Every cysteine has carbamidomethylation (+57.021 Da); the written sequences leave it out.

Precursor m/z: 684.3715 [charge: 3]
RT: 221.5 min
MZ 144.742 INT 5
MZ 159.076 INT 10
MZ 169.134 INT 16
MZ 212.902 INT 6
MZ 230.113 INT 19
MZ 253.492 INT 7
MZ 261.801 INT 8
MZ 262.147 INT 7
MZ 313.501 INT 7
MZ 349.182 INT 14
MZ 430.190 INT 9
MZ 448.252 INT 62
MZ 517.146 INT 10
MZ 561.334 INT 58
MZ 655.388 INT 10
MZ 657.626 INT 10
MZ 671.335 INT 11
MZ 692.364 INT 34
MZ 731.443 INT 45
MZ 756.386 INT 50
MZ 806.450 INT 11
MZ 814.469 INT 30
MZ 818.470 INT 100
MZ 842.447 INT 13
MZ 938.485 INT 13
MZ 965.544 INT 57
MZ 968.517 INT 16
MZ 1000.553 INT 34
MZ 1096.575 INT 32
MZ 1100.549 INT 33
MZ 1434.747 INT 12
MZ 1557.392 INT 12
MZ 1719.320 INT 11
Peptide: TGAAEGLAK[+43.0058]LMFSGLLVSSR
ID confidence: 95%
Calculated mass: 2050.0881 Da
Error: +2.2 ppm
Matched intensity: 58%
Protein: Condensin complex subunit 3 (NCAPG, Q9BPX3)
Residues: 709-728
Organism: Homo sapiens
Observed mass: 2050.093 Da
Assigned peaks: 159.076: b2 | 230.113: b3 | 262.147: y2 | 349.182: y3 | 430.190: b5 | 448.252: y4 | 561.334: y5 | 671.335: b8 | 731.443: y7 | 818.470: y8 | 842.447: b9 | 938.485: b10-NH3 | 965.544: y9 | 1096.575: y10

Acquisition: Sample: Homo sapiens. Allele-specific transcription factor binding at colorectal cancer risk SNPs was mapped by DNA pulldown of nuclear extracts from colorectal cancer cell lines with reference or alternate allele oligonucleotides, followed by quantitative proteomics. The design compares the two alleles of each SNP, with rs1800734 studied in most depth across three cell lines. The sample: strain: LoVo. For digestion, trypsin was used. Fragmentation mode: HCD.